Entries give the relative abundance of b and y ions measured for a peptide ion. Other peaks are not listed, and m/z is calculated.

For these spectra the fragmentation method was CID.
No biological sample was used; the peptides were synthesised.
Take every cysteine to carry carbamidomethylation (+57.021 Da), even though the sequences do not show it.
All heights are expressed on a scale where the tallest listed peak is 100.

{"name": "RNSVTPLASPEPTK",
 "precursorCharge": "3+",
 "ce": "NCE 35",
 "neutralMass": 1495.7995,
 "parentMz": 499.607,
 "data": {"229.130": [1.0, "b4 2+"],"271.151": [3.0, "b2"],"279.653": [12.0, "b5 2+"],"286.158": [10.0, "y5 2+"],"328.180": [13.0, "b6 2+"],"329.674": [10.0, "y6 2+"],"345.213": [6.0, "y3"],"365.193": [9.0, "y7 2+"],"384.722": [37.0, "b7 2+"],"420.240": [81.0, "b8 2+"],"457.252": [12.0, "b4"],"463.756": [34.0, "b9 2+"],"470.261": [100.0, "y9 2+"],"512.283": [5.0, "b10 2+"],"520.785": [7.0, "y10 2+"],"558.299": [75.0, "b5"],"571.309": [39.0, "y5"],"576.804": [4.0, "b11 2+"],"658.341": [47.0, "y6"],"675.854": [11.0, "b13 2+"],"729.378": [34.0, "y7"],"768.436": [13.0, "b7"],"839.473": [6.0, "b8"],"842.462": [2.0, "y8"],"926.505": [2.0, "b9"],"939.515": [4.0, "y9"]}}

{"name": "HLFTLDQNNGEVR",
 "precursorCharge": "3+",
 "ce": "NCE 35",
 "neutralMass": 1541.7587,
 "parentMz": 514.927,
 "data": {"175.119": [24.4, "y1"],"199.613": [4.9, "b3 2+"],"251.150": [7.3, "b2"],"274.187": [26.8, "y2"],"287.651": [9.8, "y5 2+"],"306.679": [9.8, "b5 2+"],"344.672": [9.8, "y6 2+"],"364.192": [31.7, "b6 2+"],"398.219": [14.6, "b3"],"403.230": [12.2, "y3"],"408.702": [34.2, "y7 2+"],"428.222": [29.3, "b7 2+"],"460.251": [90.2, "y4"],"466.215": [68.3, "y8 2+"],"485.243": [100.0, "b8 2+"],"499.266": [43.9, "b4"],"522.757": [2.4, "y9 2+"],"542.265": [80.5, "b9 2+"],"570.775": [19.5, "b10 2+"],"573.281": [4.9, "y10 2+"],"574.294": [58.5, "y5"],"612.350": [75.6, "b5"],"635.297": [24.4, "b11 2+"],"646.815": [9.8, "y11 2+"],"684.831": [24.4, "b12 2+"],"688.337": [46.3, "y6"],"703.357": [4.9, "y12 2+"],"727.377": [48.8, "b6"],"816.396": [7.3, "y7"],"855.436": [17.1, "b7"],"931.423": [4.9, "y8"],"969.479": [4.9, "b8"]}}

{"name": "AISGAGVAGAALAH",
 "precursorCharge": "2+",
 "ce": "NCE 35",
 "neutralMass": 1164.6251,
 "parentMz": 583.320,
 "data": {"185.128": [4.0, "b2"],"227.114": [5.0, "y2"],"272.160": [4.0, "b3"],"329.182": [2.0, "b4"],"340.198": [14.0, "y3"],"355.203": [4.0, "y8 2+"],"400.219": [18.0, "b5"],"411.235": [20.0, "y4"],"419.233": [1.0, "y10 2+"],"447.743": [3.0, "y11 2+"],"457.241": [10.0, "b6"],"482.272": [18.0, "y5"],"491.259": [75.0, "y12 2+"],"539.294": [82.0, "y6"],"547.801": [11.0, "y13 2+"],"556.309": [46.0, "b7"],"610.331": [100.0, "y7"],"627.346": [52.0, "b8"],"684.367": [9.0, "b9"],"709.399": [20.0, "y8"],"755.405": [17.0, "b10"],"766.421": [62.0, "y9"],"826.442": [19.0, "b11"],"837.458": [9.0, "y10"],"894.479": [13.0, "y11"],"939.526": [6.0, "b12"],"981.511": [36.0, "y12"],"1010.563": [5.0, "b13"]}}

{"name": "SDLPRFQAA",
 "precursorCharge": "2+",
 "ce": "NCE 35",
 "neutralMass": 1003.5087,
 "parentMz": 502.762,
 "data": {"161.092": [9.0, "y2"],"203.066": [7.0, "b2"],"285.156": [1.0, "b5 2+"],"289.151": [2.0, "y3"],"316.150": [27.0, "b3"],"345.190": [8.0, "y6 2+"],"358.690": [1.0, "b6 2+"],"401.732": [49.0, "y7 2+"],"413.203": [30.0, "b4"],"422.719": [9.0, "b7 2+"],"436.219": [4.0, "y4"],"458.238": [100.0, "b8 2+"],"459.246": [63.0, "y8 2+"],"569.304": [5.0, "b5"],"592.320": [3.0, "y5"],"689.373": [89.0, "y6"],"716.373": [3.0, "b6"],"802.457": [11.0, "y7"],"844.431": [28.0, "b7"],"915.468": [2.0, "b8"]}}

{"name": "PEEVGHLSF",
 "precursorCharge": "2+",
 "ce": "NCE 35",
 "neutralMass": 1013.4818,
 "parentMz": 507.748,
 "data": {"166.086": [20.0, "y1"],"227.103": [28.0, "b2"],"253.118": [32.0, "y2"],"325.151": [32.0, "b6 2+"],"356.145": [20.0, "b3"],"366.202": [8.0, "y3"],"381.693": [44.0, "b7 2+"],"425.209": [100.0, "b8 2+"],"455.214": [16.0, "b4"],"560.283": [20.0, "y5"],"649.294": [48.0, "b6"],"659.351": [16.0, "y6"],"762.378": [44.0, "b7"],"788.394": [36.0, "y7"],"849.410": [16.0, "b8"],"917.436": [8.0, "y8"]}}